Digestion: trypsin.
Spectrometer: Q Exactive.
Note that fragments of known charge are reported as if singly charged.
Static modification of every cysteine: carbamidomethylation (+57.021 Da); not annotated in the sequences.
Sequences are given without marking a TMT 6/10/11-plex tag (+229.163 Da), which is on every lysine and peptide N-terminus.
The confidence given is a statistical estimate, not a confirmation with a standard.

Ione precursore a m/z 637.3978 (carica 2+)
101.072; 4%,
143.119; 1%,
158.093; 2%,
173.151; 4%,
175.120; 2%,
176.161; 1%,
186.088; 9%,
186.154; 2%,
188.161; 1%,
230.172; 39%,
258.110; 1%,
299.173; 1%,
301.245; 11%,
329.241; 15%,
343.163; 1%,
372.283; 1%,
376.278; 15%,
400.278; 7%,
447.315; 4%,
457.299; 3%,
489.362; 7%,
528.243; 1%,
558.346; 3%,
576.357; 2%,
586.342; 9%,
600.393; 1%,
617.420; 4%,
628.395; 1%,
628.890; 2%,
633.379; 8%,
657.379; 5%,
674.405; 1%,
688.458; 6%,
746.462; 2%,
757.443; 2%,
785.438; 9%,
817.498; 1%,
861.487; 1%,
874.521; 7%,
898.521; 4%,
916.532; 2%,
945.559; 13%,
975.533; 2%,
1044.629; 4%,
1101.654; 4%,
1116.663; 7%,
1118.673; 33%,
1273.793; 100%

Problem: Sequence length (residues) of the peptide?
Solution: A total of 8 residues.

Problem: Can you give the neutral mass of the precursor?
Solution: In daltons, 1272.781, from (m/z − 1.00728) × 2.

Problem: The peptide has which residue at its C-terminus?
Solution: K = lysine.

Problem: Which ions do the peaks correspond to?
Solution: 101.072 = Imm-Q, 230.172 = whole tag, 258.110 = int. AGE, 301.245 = a1, 329.241 = b1, 372.283 = a2, 376.278 = y1, 400.278 = b2, 457.299 = b3, 489.362 = y2, 558.346 = a4, 586.342 = b4, 600.393 = y3-NH3, 617.420 = y3, 628.395 = p-H2O 2+, 628.890 = p-NH3 2+, 657.379 = b5, 688.458 = y4, 757.443 = a6, 785.438 = b6, 817.498 = y5, 874.521 = y6, 898.521 = b7, 945.559 = y7, 1273.793 = p

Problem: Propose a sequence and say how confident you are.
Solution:
1. VAGEAQLK: high, 99%

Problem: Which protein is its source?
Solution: Uncharacterized protein (H16_A2514, Q0K8R9), residues 54 to 61.